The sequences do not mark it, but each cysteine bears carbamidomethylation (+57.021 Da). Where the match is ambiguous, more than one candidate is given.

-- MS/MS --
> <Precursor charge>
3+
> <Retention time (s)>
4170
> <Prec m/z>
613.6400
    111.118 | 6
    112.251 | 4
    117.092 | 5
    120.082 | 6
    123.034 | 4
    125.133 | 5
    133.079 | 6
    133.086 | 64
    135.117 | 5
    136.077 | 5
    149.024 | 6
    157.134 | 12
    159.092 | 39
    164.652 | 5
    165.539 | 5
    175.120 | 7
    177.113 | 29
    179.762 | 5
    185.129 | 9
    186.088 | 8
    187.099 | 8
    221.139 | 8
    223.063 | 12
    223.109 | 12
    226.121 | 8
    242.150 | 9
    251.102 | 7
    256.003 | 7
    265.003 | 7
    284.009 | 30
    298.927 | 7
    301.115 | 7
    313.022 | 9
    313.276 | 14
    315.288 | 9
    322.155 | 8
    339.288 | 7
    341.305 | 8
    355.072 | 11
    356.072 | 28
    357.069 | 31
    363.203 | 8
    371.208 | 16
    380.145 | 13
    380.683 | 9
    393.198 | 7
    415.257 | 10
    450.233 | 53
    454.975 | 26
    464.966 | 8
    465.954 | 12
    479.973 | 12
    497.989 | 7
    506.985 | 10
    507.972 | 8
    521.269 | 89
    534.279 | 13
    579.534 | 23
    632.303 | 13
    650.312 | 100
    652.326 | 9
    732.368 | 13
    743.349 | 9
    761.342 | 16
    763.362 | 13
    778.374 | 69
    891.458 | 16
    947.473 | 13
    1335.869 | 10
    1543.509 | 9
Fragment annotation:
immonium Y	136.077
a2	157.134
immonium W	159.092
y1	175.120
b2	185.129
internal GQ	186.088
internal QL	242.150
internal DGQ	301.115
y3	363.203
b3	371.208
y7-H2O^2	380.683
y4	450.233
y5	521.269
b4	534.279
y6-H2O	632.303
y6	650.312
y7-NH3	761.342
y7	778.374
y8	891.458
b8	947.473
Candidate: LAWYLDGQLQEASTSR picked at isotope +1 - 90%
Modified residues: none
Calculated mass: 1836.9006 Da
Organism: Homo sapiens
Residues whose order the peaks leave open: L1-A2, L5-Q8, T14-S15

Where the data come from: The sample originates from Homo sapiens. Digested with trypsin. MS/MS fragmentation: HCD.